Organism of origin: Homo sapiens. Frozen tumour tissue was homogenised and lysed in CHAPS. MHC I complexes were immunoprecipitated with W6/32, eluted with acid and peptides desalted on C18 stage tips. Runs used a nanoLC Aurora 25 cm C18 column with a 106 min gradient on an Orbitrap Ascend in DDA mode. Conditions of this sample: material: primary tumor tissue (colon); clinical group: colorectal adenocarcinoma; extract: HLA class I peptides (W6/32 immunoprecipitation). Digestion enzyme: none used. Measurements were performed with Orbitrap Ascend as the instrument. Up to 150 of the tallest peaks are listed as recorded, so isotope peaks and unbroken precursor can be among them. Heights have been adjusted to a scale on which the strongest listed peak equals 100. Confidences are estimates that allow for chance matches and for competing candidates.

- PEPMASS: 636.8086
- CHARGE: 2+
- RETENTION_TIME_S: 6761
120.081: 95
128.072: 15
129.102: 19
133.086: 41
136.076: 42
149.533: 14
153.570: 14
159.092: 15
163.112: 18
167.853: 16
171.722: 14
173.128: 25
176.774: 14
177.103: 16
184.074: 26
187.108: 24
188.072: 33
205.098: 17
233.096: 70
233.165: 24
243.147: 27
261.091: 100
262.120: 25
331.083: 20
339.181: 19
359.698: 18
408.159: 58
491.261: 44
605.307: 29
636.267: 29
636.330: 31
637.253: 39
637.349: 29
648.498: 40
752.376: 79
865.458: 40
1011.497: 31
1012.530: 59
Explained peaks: 120.081 [imm. F]; 159.092 [imm. W]; 205.098 [y1]; 233.096 [a2]; 243.147 [int NK]; 261.091 [b2]; 262.120 [y2]; 408.159 [b3]; 491.261 [y4]; 605.307 [y5]; 752.376 [y6]; 865.458 [y7]; 1011.497 [b8]; 1012.530 [y8]
Candidate sequences: {"MEFLFNKTGW": "99%"}
Molecular formula: C61H85N13O15S
Intensity explained: 54%
Bonds covered: 7 of 9
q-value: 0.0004
Protein match: Dolichyl-diphosphooligosaccharide--protein glycosyltransferase subunit MAGT1 (MAGT1, Q9H0U3)
Species: Homo sapiens
Order not shown by the fragments: M1-E2, K7-T8